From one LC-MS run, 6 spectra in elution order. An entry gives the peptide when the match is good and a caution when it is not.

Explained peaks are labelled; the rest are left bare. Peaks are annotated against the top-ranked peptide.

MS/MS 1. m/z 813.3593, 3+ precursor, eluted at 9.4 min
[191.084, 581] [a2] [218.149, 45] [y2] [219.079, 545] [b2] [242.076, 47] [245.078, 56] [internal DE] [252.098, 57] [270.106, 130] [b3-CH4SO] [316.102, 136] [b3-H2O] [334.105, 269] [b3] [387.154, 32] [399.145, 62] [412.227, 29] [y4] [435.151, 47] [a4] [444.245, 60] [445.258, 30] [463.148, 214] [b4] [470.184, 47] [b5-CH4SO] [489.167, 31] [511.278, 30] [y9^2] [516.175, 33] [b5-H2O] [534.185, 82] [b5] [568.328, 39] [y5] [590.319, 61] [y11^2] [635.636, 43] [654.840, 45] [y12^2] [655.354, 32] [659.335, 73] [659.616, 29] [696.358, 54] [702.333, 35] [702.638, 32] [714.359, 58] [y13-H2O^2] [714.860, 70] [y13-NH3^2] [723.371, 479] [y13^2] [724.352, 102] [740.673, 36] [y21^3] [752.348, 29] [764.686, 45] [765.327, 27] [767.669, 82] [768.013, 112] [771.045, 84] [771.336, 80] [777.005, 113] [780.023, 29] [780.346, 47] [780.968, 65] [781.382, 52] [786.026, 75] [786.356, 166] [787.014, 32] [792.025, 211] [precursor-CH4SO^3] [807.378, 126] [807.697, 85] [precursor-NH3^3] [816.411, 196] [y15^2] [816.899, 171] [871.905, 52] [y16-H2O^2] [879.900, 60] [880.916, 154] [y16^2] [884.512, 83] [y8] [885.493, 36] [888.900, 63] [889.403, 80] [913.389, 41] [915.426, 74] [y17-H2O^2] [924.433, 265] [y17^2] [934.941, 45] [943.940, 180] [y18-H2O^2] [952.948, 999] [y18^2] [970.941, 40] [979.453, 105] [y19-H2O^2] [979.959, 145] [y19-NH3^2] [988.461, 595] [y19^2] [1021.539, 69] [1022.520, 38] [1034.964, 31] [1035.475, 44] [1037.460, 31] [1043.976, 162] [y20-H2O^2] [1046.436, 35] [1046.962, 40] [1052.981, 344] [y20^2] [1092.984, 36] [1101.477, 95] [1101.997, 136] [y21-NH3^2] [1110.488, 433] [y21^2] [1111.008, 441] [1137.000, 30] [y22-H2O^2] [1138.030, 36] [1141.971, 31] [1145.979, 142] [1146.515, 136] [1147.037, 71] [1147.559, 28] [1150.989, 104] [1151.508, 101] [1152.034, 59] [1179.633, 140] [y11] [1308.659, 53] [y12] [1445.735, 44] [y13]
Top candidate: M[Oxidation]ADEAGSEADHEGTHSTKRGHAK
Confidence: 0.99
Competing matches: none found
Chemical formula: C96H152N34O39S
Matched intensity: 65%
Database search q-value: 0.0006

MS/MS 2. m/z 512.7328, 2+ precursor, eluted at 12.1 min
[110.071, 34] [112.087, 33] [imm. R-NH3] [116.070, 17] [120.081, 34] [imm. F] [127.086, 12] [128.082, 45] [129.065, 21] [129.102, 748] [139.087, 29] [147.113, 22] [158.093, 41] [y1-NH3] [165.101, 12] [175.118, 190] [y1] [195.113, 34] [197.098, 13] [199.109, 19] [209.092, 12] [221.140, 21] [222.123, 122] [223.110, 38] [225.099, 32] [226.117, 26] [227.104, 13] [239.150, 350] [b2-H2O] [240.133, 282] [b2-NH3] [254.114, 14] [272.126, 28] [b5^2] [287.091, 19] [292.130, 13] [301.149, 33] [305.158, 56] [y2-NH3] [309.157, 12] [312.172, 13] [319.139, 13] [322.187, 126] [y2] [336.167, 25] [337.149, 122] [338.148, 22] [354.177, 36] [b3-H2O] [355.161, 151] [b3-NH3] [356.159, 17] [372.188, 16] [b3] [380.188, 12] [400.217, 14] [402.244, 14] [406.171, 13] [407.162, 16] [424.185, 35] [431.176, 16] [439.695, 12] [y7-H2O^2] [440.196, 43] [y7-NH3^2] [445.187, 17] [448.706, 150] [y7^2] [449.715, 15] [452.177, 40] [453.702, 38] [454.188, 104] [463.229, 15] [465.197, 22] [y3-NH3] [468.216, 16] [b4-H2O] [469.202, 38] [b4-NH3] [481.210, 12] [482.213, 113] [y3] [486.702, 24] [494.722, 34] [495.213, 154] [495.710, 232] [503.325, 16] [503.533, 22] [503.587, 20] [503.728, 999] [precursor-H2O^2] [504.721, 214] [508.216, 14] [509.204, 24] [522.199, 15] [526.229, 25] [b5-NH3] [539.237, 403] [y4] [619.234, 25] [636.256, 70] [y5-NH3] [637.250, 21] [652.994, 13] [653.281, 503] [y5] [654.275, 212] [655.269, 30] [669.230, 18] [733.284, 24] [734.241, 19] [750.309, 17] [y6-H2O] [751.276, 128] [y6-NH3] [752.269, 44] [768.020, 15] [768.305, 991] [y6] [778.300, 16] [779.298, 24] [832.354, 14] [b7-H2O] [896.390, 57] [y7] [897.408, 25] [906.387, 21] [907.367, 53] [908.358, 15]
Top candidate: QKDNGC[Carbamidomethyl]FR
Confidence: 0.99
Competing matches: none found
Chemical formula: C41H65N15O14S
Matched intensity: 60%
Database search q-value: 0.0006

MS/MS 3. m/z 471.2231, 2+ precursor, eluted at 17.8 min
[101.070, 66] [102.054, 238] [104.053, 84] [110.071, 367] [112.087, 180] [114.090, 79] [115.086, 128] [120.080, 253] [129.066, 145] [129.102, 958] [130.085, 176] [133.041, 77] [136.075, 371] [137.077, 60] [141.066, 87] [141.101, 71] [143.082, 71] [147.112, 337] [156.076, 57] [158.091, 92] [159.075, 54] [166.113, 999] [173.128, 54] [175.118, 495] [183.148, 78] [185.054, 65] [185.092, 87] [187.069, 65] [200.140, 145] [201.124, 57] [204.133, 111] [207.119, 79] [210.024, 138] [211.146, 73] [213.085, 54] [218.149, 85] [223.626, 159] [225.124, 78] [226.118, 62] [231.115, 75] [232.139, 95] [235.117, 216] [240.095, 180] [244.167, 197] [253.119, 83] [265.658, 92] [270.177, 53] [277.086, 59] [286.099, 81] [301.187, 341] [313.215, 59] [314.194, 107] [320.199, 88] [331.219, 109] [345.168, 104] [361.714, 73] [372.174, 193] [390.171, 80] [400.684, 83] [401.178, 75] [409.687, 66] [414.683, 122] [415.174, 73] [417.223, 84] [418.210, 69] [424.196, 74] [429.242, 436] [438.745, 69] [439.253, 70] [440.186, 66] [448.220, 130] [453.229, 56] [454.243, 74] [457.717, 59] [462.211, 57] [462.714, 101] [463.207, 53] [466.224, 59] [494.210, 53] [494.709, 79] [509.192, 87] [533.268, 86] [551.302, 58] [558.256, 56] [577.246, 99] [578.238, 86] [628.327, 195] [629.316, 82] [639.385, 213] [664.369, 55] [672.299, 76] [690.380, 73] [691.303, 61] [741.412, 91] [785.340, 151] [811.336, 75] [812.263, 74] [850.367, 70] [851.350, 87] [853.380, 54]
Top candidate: unassigned

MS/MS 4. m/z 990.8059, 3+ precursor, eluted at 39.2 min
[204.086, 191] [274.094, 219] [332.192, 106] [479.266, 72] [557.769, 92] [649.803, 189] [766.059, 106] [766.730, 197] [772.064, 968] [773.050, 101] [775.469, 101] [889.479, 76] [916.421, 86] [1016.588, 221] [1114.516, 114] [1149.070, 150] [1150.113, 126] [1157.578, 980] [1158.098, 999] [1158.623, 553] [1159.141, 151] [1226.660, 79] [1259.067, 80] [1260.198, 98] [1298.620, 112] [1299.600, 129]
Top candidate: no confident match

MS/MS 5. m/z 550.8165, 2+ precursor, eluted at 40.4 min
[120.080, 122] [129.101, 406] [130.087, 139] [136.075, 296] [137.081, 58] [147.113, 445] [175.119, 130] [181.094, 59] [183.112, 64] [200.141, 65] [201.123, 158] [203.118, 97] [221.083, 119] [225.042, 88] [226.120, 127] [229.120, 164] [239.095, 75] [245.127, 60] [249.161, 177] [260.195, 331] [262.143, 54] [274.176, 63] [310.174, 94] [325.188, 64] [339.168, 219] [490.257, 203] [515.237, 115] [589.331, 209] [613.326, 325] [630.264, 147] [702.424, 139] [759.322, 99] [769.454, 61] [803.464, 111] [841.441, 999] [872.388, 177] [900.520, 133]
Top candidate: no peptide assigned

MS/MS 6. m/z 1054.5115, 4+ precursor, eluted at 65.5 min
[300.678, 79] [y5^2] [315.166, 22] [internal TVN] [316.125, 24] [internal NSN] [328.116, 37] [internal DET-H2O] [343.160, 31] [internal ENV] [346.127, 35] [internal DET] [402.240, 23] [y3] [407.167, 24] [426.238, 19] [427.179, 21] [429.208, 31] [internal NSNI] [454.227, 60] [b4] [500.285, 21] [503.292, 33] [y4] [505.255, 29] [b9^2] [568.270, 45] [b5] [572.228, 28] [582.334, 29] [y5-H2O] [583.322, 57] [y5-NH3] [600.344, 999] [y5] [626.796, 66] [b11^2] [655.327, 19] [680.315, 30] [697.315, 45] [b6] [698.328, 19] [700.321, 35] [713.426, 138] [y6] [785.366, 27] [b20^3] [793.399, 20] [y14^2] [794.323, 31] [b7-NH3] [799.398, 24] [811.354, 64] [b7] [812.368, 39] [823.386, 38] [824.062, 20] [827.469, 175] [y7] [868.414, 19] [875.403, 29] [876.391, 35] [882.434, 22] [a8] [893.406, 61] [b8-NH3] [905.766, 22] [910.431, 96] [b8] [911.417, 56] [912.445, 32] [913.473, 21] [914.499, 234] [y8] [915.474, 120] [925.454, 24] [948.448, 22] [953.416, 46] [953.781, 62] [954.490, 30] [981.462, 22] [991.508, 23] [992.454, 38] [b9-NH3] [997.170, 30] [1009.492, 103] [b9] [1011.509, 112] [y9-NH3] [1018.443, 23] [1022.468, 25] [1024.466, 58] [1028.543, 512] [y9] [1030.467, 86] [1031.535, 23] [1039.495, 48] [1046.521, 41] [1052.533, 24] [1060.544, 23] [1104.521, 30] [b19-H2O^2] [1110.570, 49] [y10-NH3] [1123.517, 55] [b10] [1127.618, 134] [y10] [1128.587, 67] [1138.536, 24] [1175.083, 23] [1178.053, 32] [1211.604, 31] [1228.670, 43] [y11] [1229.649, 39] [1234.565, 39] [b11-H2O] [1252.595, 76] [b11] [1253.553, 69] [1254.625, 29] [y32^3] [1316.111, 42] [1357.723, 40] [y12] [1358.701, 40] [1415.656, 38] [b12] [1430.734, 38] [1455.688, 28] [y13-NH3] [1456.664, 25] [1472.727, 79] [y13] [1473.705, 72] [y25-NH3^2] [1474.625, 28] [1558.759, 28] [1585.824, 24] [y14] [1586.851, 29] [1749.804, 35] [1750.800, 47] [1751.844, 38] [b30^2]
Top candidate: [Gln->pyro-Glu]-QVKDNENVVNEYSSELEKHQLYIDETVNSNIPTNLR
Confidence: 0.99
Competing matches: none found
Chemical formula: C181H284N50O66
Matched intensity: 68%
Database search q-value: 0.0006

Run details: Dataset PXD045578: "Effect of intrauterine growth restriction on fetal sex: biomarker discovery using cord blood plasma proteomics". The analysed material came from Homo sapiens. Sample conditions: material: cord blood plasma. Protease for the digest: trypsin. Acquisition details: instrument Orbitrap Fusion Lumos, fragmentation HCD.